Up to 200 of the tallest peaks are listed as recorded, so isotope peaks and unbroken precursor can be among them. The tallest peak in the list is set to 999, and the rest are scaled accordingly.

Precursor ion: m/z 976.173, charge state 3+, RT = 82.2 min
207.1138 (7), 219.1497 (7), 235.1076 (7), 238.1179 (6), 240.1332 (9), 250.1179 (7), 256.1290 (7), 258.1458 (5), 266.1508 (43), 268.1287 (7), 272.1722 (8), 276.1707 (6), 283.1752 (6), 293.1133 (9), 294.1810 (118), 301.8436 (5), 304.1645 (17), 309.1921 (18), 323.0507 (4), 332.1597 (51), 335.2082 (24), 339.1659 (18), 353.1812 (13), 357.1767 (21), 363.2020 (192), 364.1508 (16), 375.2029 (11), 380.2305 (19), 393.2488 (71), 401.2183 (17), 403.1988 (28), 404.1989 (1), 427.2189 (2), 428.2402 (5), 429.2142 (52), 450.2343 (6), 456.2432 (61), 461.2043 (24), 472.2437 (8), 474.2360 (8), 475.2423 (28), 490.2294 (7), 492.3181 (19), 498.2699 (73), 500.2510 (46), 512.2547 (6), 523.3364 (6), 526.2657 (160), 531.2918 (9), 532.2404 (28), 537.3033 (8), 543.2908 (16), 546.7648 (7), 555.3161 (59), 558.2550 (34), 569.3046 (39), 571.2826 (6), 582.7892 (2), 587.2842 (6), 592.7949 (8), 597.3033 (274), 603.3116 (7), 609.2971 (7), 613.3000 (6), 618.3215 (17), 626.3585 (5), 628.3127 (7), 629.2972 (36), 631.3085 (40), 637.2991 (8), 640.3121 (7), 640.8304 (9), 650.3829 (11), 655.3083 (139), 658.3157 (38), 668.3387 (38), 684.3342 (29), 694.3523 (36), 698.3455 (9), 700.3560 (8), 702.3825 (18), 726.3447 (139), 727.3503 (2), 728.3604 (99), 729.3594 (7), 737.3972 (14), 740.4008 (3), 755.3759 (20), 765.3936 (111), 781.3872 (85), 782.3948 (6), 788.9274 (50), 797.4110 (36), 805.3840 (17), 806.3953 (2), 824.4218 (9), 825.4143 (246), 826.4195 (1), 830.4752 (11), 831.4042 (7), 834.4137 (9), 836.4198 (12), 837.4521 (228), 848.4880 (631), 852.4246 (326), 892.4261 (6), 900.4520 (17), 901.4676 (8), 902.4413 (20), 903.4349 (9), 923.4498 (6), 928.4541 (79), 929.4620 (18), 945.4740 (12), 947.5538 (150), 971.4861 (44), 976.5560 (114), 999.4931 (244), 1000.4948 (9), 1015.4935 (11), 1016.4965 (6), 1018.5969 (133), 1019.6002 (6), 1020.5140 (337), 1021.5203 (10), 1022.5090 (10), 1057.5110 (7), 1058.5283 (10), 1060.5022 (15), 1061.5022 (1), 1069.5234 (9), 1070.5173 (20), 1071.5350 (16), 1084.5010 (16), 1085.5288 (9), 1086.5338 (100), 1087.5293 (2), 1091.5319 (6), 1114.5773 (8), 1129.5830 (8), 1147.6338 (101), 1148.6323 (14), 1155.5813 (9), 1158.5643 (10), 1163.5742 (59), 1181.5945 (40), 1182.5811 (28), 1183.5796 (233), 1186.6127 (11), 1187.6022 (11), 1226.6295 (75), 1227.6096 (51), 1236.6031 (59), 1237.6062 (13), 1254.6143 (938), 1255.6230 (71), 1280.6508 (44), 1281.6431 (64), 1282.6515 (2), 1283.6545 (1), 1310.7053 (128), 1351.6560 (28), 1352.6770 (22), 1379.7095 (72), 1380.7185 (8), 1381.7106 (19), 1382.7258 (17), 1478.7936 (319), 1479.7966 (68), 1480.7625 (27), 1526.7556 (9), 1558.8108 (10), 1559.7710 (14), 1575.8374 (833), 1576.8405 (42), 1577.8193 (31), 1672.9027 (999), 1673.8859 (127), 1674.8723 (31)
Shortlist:
1) SPAPPPAYAPAYAPPPAYEAVPTSAVVFK [firm]
Bond coverage: 20 of 28; Species: Sordaria macrospora; Precursor neutral mass: 2925.497 Da; Order not fixed by the main ion series: S1-A3, P6-A7, P10-A11, P16-A17, P22-T23, S24-A25, F28-K29
Annotated peaks:
207.1138	internal-AY-CO
235.1076	internal-AY
238.1179	b3-H2O
240.1332	internal-APA
256.1290	b3
258.1458	internal-SAV
266.1508	internal-PAP
276.1707	y2-H2O
293.1133	internal-YE
294.1810	y2
332.1597	internal-PAY
353.1812	b4
357.1767	internal-PTSA
363.2020	internal-PAPP
364.1508	internal-AYE
393.2488	y3
403.1988	internal-PAYA
404.1989	internal-PAYA 13C
429.2142	internal-PPAY
450.2343	b5
456.2432	internal-PTSAV
461.2043	internal-PAYE
492.3181	y4
500.2510	internal-PPAYA
526.2657	internal-PPPAY
531.2918	internal-PAPPPA
532.2404	internal-PAYEA
555.3161	internal-PTSAVV
558.2550	internal-PPAYE
571.2826	internal-PAYAPA
597.3033	internal-PPPAYA
618.3215	b7
631.3085	internal-PAYEAV
650.3829	y6
655.3083	internal-PPPAYE
781.3872	b8
782.3948	b8 13C
830.4752	y8-H2O
834.4137	b9-H2O
848.4880	y8
852.4246	b9
947.5538	y9
1018.5969	y10
1019.6002	y10 13C
1020.5140	b11
1021.5203	b11 13C
1147.6338	y11
1148.6323	y11 13C
1155.5813	a12
1183.5796	b12
1236.6031	b13-H2O
1237.6062	b13-H2O 13C
1254.6143	b13
1255.6230	b13 13C
1310.7053	y12
1351.6560	b14
1478.7936	y14
1479.7966	y14 13C
1558.8108	y15-NH3
1575.8374	y15
1576.8405	y15 13C
1672.9027	y16

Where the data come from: Sample species: Sordaria macrospora. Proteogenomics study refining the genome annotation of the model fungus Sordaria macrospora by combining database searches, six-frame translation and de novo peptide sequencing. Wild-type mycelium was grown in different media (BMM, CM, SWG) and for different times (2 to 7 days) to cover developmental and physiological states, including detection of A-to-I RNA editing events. Recorded for this sample: strain: R19027 (wild type); genotype: wild type; genome: PRJNA391581; material: mycelium; time: 7 days; medium: BMM liquid medium; method: trypsin digestion, pH 8. The protease here was trypsin.